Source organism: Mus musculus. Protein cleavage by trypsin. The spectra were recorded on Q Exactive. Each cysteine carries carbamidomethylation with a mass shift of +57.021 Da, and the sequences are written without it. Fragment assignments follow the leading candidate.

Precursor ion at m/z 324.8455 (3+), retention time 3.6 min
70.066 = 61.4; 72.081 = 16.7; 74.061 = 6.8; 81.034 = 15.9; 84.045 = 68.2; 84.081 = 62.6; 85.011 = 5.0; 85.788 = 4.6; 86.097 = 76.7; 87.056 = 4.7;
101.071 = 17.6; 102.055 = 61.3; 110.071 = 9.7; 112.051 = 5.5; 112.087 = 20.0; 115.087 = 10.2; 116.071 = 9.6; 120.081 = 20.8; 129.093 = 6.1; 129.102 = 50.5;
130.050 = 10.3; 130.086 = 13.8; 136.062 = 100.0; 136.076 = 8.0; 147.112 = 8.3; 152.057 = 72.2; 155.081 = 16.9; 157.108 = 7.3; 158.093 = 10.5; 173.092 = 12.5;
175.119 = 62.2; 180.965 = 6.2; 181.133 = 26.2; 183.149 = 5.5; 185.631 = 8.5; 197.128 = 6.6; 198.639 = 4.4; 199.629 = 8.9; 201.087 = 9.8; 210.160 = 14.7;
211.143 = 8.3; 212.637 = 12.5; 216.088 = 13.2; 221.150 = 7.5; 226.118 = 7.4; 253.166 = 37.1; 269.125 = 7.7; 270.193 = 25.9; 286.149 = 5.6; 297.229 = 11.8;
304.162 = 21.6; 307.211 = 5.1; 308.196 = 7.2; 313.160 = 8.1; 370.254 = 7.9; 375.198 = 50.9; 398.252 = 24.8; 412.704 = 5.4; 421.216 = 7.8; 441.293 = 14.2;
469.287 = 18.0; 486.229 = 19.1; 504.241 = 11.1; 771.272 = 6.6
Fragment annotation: immonium E-H2O (84.045), immonium L/I (86.097), immonium Q (101.071), immonium E (102.055), immonium R-NH3 (112.087), y1-H2O (157.108), y1-NH3 (158.093), y1 (175.119), b3 2+ (199.629), b2-NH3 (253.166), b2 (270.193), y2-H2O (286.149), y2 (304.162), a3 (370.254), y3 (375.198), b3 (398.252), y7-H2O 2+ (421.216), a4 (441.293), b4 (469.287), y4-H2O (486.229), y4 (504.241)
Match: LRQAEAER
Assignment confidence: 0.99
Mods: none | Elemental formula: C39H69N15O14 | Theoretical neutral mass: 971.5148 Da | Mass error: -0.2 ppm | Explained intensity: 45% | Backbone bonds with an ion: 6 of 7 | Observed mass: 971.515 Da | Order not fixed by the main ion series: L1-R2